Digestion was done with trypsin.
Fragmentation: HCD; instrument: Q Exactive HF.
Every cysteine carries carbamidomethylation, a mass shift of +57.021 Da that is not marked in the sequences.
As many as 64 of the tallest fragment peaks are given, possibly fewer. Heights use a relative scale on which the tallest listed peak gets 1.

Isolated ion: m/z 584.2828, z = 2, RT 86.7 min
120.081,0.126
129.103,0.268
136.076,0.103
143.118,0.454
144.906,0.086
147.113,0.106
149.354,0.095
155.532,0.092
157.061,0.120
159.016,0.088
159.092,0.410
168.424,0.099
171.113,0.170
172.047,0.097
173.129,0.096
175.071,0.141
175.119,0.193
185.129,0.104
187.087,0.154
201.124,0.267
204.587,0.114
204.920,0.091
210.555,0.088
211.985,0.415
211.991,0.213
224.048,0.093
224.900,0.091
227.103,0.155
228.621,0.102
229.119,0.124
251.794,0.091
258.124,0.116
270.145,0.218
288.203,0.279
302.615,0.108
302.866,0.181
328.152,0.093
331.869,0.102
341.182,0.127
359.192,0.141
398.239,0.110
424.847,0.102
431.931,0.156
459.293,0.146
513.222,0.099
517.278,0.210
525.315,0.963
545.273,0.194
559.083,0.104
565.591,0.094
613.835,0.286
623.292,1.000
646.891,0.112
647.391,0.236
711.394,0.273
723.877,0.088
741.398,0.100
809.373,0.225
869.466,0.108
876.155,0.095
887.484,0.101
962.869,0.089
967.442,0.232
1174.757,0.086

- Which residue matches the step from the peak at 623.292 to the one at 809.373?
  The spacing of 186.081 matches tryptophan (W), whose residue mass is 186.079.

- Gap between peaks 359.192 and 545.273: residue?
  For a gap of 186.081, the match is tryptophan (W), with residue mass 186.079.

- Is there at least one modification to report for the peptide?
  Yes. Reportable: phosphorylation on T8.

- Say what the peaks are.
  623.292 -> y_5 | 525.315 -> y_5-H3PO4 | 159.092 -> immonium W | 288.203 -> y_2 | 711.394 -> y_6-H3PO4 | 201.124 -> b_2 | 967.442 -> y_8 | 809.373 -> y_6 | 270.145 -> b_3-H2O | 517.278 -> a_5 | 545.273 -> b_5 | 175.119 -> y_1 | 359.192 -> b_4 | 175.071 -> int SS | 341.182 -> b_4-H2O | 157.061 -> int SS-H2O | 258.124 -> int AW | 869.466 -> y_8-H3PO4 | 173.129 -> a_2

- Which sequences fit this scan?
  LSSAWPGT(ph)LR
Match confidence: 99%
Alternative assignments: none found

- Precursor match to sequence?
  The theoretical m/z is 584.2815, which gives an error of +2.2 ppm.